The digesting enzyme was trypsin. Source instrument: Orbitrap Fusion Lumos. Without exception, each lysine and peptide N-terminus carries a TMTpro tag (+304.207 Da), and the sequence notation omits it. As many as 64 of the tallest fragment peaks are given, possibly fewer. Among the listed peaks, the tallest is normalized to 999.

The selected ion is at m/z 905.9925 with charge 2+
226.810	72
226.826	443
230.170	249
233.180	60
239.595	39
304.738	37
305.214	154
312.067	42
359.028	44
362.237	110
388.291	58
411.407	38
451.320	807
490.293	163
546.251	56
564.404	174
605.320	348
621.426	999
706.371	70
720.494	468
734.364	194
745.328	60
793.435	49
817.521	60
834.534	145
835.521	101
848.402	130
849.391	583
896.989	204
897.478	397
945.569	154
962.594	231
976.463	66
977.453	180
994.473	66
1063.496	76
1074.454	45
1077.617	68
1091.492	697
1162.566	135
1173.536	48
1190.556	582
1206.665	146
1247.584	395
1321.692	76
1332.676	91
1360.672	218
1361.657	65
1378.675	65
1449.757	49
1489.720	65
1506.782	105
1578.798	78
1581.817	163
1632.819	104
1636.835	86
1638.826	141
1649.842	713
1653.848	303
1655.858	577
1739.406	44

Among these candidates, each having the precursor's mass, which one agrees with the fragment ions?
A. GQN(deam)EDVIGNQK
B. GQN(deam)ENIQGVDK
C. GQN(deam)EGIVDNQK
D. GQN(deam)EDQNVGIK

D: GQN(deam)EDQNVGIK. b and y ion matches: 12 for A, 11 for B, 10 for C and 20 for D.

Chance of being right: 0.99
Ions assigned: 305.214 is cleaved tag, 362.237 is b1, 451.320 is y1, 490.293 is b2, 564.404 is y2, 605.320 is b3, 621.426 is y3, 706.371 is a4, 720.494 is y4, 734.364 is b4, 834.534 is y5, 849.391 is b5, 896.989 is precursor-18^2, 897.478 is precursor-17^2, 945.569 is y6-17, 962.594 is y6, 977.453 is b6, 1063.496 is a7, 1077.617 is y7, 1091.492 is b7, 1162.566 is a8, 1173.536 is b8-17, 1190.556 is b8, 1206.665 is y8, 1247.584 is b9, 1321.692 is y9, 1332.676 is a10, 1360.672 is b10, 1449.757 is y10